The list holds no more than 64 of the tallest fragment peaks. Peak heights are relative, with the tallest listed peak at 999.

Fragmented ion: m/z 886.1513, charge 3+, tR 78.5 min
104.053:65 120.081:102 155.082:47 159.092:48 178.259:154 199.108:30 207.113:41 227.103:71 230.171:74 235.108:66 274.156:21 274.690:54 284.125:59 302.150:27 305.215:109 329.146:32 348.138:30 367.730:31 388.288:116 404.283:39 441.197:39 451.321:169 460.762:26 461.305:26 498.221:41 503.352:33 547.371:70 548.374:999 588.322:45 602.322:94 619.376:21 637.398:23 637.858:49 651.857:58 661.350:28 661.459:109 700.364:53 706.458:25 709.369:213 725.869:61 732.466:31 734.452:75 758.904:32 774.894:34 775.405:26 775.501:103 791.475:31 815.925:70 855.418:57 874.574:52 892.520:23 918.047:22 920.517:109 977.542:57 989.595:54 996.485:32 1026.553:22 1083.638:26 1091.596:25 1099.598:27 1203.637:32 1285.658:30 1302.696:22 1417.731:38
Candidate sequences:
  FSMPGFK(tmtpro)GEGPEVDVNLPK(tmtpro) [confident, 99%]
Mods: a TMTpro tag on K7 and a TMTpro tag on K19
Monoisotopic mass: 2655.4228 Da
Share of listed intensity explained: 58%
Source protein: AHNAK nucleoprotein (Ahnak, E9Q616)
Organism: Mus musculus
Precursor neutral mass: 2655.432 Da
Annotation:
y2	548.374
y1	451.321
intact tag	305.215
y3	661.459
int. PGFK(tmtpro)GE	920.517
y4	775.501
Imm-F	120.081
int. PGFK(tmtpro)	734.452
int. PE	227.103
b2	235.108
Imm-M	104.053
int. EGP	284.125
y6	989.595
y2^2	274.690
y5	874.574
int. PG	155.082
a2	207.113
int. PEVD	441.197
int. DVN	329.146
int. PGFK(tmtpro)G	791.475
b3-18	348.138
int. PE-28	199.108
b9	1285.658
int. PGF	302.150
b7	1099.598
int. GFK(tmtpro)	637.398
int. K(tmtpro)GE	619.376

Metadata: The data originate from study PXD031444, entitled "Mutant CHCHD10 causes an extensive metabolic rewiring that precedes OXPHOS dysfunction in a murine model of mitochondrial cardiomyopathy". The sample was sourced from Mus musculus. Sample conditions: material: heart. Peptides were produced with trypsin as the protease. The fragmentation method was HCD, and the measurements were made on Orbitrap Fusion Lumos.